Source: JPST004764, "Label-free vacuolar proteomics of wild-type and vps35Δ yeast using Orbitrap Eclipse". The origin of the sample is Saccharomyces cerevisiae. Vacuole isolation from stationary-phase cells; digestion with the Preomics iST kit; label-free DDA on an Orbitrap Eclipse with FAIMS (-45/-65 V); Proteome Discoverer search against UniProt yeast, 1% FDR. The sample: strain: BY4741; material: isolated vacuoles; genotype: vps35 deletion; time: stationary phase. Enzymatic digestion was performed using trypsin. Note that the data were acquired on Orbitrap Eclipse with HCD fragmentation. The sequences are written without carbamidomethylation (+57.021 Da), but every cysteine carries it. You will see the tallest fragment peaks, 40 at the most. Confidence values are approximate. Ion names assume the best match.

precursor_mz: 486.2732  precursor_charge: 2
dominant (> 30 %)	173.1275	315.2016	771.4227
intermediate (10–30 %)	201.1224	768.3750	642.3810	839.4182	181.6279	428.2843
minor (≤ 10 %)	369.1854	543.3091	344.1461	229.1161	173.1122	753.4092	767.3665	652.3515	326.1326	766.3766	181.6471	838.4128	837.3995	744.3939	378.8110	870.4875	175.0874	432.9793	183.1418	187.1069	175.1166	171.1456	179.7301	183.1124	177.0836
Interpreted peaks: 173.1275 a2; 183.1124 b2-H2O; 201.1224 b2; 229.1161 internal VE; 315.2016 y3; 326.1326 internal EVD-H2O; 344.1461 internal EVD; 428.2843 y4; 543.3091 y5; 642.3810 y6; 753.4092 y7-H2O; 771.4227 y7; 870.4875 y8
Hits: {"TVEVDIPAK": "99%"}
Calculated mass: 970.5335 Da
Mass error: -1.7 ppm
Share of listed intensity explained: 70%
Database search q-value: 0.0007
Precursor neutral mass: 970.532 Da
Stretches of unproven order: P7-K9